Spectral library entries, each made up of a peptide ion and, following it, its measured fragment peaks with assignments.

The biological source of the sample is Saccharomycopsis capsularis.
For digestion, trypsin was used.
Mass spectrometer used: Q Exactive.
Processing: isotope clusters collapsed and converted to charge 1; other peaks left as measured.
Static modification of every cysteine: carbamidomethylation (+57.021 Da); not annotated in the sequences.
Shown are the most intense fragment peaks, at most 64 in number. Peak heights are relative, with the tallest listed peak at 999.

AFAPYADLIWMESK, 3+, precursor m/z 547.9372
104.05 [49] [Imm-M]
120.08 [723] [Imm-F]
129.10 [256] [y1-H2O]
130.07 [46]
130.09 [87] [y1-NH3]
132.08 [85]
136.08 [195] [Imm-Y]
141.10 [172] [internal-AP-CO]
147.11 [171] [y1]
149.07 [81]
158.12 [29]
159.08 [31]
159.09 [601] [Imm-W]
169.10 [98] [internal-AP]
170.06 [110]
187.07 [40] [internal-AD]
187.09 [59]
191.12 [865] [a2]
199.18 [86]
201.10 [37] [b2-H2O]
201.12 [59] [internal-DL-CO]
215.14 [29]
216.13 [64] [y2-H2O]
218.10 [50]
219.11 [558] [b2]
219.17 [66]
229.12 [38] [internal-DL]
233.13 [431] [internal-PY-CO]
234.14 [567] [y2]
235.11 [63] [internal-YA]
242.13 [51]
245.13 [47]
261.09 [53]
261.12 [332] [internal-PY]
272.18 [61] [internal-IW-CO]
278.15 [62]
290.13 [67] [internal-WM-CO]
300.17 [105] [internal-IW]
318.13 [137] [internal-WM]
332.16 [337] [internal-APY]
332.65 [36]
340.66 [37] [y5 2+]
345.18 [457] [y3-H2O]
348.12 [30] [internal-MES]
350.14 [49] [internal-YAD]
363.19 [237] [y3]
403.20 [32]
429.18 [35]
447.19 [999] [internal-PYAD]
494.23 [441] [y4]
518.22 [121]
532.28 [52]
550.26 [41] [b5]
560.27 [128] [internal-PYADL]
603.30 [39]
627.35 [41]
631.31 [90]
662.29 [61] [y5-H2O]
680.30 [942] [y5]
736.33 [72] [b7]
762.38 [27]
793.39 [254] [y6]
1021.49 [58] [y8]
1559.23 [31]
Confidence in the match: 99%